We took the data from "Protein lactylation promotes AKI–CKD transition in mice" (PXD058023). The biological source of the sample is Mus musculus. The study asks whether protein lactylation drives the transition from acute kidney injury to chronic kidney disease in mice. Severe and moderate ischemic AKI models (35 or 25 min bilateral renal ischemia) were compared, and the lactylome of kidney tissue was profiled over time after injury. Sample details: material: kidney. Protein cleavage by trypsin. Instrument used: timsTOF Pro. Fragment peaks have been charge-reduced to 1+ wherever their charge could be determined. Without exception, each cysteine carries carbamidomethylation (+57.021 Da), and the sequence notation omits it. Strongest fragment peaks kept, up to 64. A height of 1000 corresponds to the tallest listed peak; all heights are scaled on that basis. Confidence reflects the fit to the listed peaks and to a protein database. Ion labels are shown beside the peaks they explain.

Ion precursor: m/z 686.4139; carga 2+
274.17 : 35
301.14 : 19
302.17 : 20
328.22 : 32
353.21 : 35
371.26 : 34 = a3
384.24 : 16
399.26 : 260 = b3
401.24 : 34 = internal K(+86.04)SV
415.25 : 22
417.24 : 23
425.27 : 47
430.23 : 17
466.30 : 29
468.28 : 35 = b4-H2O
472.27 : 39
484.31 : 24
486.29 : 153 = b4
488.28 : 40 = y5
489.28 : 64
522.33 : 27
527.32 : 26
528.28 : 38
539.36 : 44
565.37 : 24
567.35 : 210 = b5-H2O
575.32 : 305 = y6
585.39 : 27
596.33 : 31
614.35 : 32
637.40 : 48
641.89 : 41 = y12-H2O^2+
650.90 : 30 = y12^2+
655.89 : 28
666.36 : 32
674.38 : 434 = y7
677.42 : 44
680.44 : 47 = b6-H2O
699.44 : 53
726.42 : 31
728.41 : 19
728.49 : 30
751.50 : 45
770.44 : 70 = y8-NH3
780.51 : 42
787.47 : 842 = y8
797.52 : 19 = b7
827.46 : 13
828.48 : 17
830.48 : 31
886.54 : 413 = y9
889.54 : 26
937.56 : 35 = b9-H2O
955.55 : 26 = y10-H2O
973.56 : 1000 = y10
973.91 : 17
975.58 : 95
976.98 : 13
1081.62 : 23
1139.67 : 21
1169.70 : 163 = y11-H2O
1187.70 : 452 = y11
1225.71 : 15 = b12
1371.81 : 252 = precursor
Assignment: ALK(+86.04)SVLVSAGNVK
Assignment confidence: very likely, 90%
Not ruled out: none in contention
Chemical formula: C61H110N16O19
Mass error: -0.0 ppm
Backbone bonds with an ion: 9 of 12